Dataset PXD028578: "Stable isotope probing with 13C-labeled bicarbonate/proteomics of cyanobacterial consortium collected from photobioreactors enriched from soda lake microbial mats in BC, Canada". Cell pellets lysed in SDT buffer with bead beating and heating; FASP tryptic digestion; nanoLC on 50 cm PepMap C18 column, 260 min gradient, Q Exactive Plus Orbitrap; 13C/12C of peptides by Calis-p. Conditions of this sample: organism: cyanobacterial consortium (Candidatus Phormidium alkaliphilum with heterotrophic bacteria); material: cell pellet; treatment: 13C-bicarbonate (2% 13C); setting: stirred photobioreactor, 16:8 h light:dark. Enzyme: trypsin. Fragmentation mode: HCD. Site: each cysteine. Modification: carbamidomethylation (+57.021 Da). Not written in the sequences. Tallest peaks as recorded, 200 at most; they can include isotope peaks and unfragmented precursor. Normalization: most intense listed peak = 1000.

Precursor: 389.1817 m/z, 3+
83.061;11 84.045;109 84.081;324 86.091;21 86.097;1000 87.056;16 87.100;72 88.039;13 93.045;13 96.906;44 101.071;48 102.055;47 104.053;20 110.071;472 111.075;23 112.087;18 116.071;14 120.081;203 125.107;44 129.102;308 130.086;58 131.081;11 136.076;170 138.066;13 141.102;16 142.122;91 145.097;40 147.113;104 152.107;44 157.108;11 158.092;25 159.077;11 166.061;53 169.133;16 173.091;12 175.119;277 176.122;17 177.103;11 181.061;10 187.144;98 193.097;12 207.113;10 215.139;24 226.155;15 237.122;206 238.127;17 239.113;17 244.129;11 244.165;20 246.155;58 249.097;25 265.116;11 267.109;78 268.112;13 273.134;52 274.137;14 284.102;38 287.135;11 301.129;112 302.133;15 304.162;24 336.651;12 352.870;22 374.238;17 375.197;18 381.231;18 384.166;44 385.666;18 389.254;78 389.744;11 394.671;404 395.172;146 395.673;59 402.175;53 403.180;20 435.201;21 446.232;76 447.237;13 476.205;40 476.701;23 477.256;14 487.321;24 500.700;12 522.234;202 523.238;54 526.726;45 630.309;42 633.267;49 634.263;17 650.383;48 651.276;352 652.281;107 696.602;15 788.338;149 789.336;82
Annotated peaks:
175.119: y1
304.162: y2
435.201: y3
522.234: y4
651.276: y5
788.338: y6
394.671: y6 2+
476.205: y7 2+
526.726: y8 2+
215.139: b2
157.108: y1-H2O
158.092: y1-NH3
287.135: y2-NH3
633.267: y5-H2O
385.666: y6-H2O 2+
187.144: a2
237.122: int TY-CO
239.113: int HE-CO
249.097: int HE-H2O
265.116: int TY
267.109: int HE
273.134: int YH-CO
301.129: int YH
384.166: int TYH-H2O
402.175: int TYH
84.045: Imm-E-H2O
86.097: Imm-L/I
102.055: Imm-E
104.053: Imm-M
110.071: Imm-H
112.087: Imm-R-NH3
136.076: Imm-Y
87.100: Imm-L/I isotope
111.075: Imm-H isotope
176.122: y1 isotope
238.127: int TY-CO isotope
268.112: int HE isotope
274.137: int YH-CO isotope
302.133: int YH isotope
395.172: y6 2+ isotope
395.673: y6 2+ 2nd isotope
403.180: int TYH isotope
523.238: y4 isotope
652.281: y5 isotope
789.336: y6 isotope
Sequence: LTYHESMER
Probability correct: 0.99
Calculated mass: 1164.5234 Da | Precursor mass error: -0.1 ppm | Share of listed intensity explained: 69% | Cleavages seen: 8 of 8 | Measured neutral mass: 1164.523 Da | Order taken from the database: none